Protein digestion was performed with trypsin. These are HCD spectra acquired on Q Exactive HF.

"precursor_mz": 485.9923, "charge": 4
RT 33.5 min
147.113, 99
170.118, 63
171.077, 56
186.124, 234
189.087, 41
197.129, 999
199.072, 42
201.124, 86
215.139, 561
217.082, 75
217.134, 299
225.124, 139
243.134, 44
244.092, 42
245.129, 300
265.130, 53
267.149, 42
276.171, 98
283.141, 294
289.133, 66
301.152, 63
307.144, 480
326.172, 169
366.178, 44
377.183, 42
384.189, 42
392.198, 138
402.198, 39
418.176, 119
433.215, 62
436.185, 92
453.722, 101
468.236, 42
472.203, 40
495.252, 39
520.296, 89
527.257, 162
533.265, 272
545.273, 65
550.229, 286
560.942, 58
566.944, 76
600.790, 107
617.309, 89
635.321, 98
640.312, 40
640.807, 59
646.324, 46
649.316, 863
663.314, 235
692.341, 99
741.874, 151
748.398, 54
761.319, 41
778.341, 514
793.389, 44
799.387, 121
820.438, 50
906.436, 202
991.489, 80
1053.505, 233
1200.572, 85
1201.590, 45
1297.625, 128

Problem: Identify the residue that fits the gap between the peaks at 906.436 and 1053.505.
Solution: The residue matching the gap of 147.069 is phenylalanine (F), residue mass 147.068.

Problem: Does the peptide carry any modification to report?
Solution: Yes, it bears deamidation on N4 and carbamidomethylation on C15.

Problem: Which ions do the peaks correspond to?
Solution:
147.113: y(1)
307.144: y(2)
436.185: y(3)
550.229: y(4)
663.314: y(5)
778.341: y(6)
906.436: y(7)
453.722: y(7) 2+
1053.505: y(8)
527.257: y(8) 2+
1200.572: y(9)
600.790: y(9) 2+
1297.625: y(10)
649.316: y(10) 2+
433.215: y(10) 3+
741.874: y(12) 2+
799.387: y(13) 2+
533.265: y(13) 3+
566.944: y(14) 3+
243.134: b(2)
289.133: y(2)-H2O
418.176: y(3)-H2O
761.319: y(6)-NH3
640.312: y(10)-H2O 2+
640.807: y(10)-NH3 2+
225.124: b(2)-H2O
326.172: b(3)-H2O
215.139: a(2)
186.124: int. GK
189.087: int. TN[Deamidated]-CO
199.072: int. TN[Deamidated]-H2O
217.082: int. TN[Deamidated]
217.134: int. PF-CO
244.092: int. NE
245.129: int. PF
276.171: int. FK
301.152: int. N[Deamidated]GK
392.198: int. PFF
402.198: int. TN[Deamidated]GK
472.203: int. DINE
520.296: int. KPFF
635.321: int. PFFKD

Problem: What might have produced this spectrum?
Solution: EITN[Deamidated]GKPFFKDINEC[Carbamidomethyl]K
Certainty: high, 98%